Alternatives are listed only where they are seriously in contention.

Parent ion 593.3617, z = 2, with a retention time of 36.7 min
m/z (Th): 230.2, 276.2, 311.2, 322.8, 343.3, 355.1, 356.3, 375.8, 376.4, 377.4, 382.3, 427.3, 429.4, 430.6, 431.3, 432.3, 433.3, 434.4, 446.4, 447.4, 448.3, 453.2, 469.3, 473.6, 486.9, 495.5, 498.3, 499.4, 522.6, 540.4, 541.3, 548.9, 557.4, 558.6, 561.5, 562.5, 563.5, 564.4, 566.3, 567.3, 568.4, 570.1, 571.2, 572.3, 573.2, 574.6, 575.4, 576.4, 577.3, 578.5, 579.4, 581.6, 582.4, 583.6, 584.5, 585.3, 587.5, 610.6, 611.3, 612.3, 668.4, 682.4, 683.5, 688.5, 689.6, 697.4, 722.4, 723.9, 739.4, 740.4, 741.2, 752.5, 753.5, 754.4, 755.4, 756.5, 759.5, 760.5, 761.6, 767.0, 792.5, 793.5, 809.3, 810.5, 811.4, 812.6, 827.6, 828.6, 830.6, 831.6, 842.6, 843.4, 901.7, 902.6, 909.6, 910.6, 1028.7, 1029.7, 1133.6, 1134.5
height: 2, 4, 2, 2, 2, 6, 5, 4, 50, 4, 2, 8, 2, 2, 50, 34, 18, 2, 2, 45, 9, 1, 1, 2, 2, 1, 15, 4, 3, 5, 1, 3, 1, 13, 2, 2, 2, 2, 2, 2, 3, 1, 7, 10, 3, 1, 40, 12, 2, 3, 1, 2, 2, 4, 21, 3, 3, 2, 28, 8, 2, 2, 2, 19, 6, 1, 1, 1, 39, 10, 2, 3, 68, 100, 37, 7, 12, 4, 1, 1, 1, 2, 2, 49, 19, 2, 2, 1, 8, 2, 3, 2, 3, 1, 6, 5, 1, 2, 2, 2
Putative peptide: AAAAAAALQAK[TMT6plex]
Reliability: very strong
Modifications: a TMT 6/10/11-plex tag on K11 | Calculated mass: 1184.7080 Da | Matched intensity: 46% | Cleavages seen: 7 of 10 | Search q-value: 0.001 | From protein: Large ribosomal subunit protein uL4 (RPL4, P36578) | Protein positions: 354-364 | Residues the ladder does not order: none
Fragment ions:
- y1, 376.4
- b10, 810.5
- y2, 447.4
- y3, 575.4
- b9, 739.4
- b8, 611.3
- prec-H2O++, 584.5
- y4, 688.5
- b10 iso1, 811.4
- b7, 498.3
- y5, 759.5
- y3 iso1, 576.4
- b9 iso1, 740.4
- y2 iso1, 448.3
- b8 iso1, 612.3
- b6, 427.3
- y6, 830.6
- y4 iso1, 689.6
- y5 iso1, 760.5
- y1 iso1, 377.4
- b7 iso1, 499.4
- y7, 901.7
- y2-H2O, 429.4
- y6 iso1, 831.6
- y7 iso1, 902.6

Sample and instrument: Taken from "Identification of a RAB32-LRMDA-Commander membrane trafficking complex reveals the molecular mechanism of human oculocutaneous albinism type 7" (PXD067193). Species: Homo sapiens. Proteins were proteolysed with trypsin. The spectra were recorded with CID fragmentation. Fragments were measured at unit resolution, so match them within 0.5 m/z.